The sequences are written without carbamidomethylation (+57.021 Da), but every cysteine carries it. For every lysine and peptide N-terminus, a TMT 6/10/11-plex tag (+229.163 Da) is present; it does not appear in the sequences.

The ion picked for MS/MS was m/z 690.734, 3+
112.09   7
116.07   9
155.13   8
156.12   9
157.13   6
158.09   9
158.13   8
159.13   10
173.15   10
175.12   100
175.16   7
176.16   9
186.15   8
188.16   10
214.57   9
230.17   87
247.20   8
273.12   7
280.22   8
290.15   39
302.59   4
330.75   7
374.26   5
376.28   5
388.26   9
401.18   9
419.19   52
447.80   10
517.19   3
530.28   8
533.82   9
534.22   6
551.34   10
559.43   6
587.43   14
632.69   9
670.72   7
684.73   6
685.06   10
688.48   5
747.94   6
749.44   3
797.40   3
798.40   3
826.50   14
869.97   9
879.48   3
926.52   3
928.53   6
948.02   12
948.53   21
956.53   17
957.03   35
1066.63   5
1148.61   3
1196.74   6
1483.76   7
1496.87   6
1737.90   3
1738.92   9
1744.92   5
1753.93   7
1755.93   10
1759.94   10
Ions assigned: y1 = 175.12, y2 = 290.15, y3 = 419.19, y4 = 534.22, y8 = 1148.61, y11 = 1483.76, b1 = 587.43, b2 = 688.48, b3++ = 388.26, b6 = 1066.63, b6++ = 533.82, b9++ = 826.50, y1-NH3 = 158.09, y2-NH3 = 273.12, y3-H2O = 401.18, y4-NH3 = 517.19, a1 = 559.43, p-H2O+++ = 684.73, p-NH3+++ = 685.06, immonium R-NH3 = 112.09, intact tag = 230.17
Peptide matches:
* KTSFGSLKDEDR | almost certain
Modified residues: only the fixed ones; Formula: C82[13C]12H155N20[15N]3O28; Calculated monoisotopic mass: 2069.1726 Da; Intensity explained: 53%; Backbone bonds with an ion: 9 of 11; Protein: NADH dehydrogenase [ubiquinone] flavoprotein 1, mitochondrial (Ndufv1, Q91YT0); Protein positions: 29-40

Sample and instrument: This sample is of Mus musculus origin. Recorded for this sample: material: skeletal muscle. The proteins underwent trypsin digestion. Spectra from Q Exactive HF.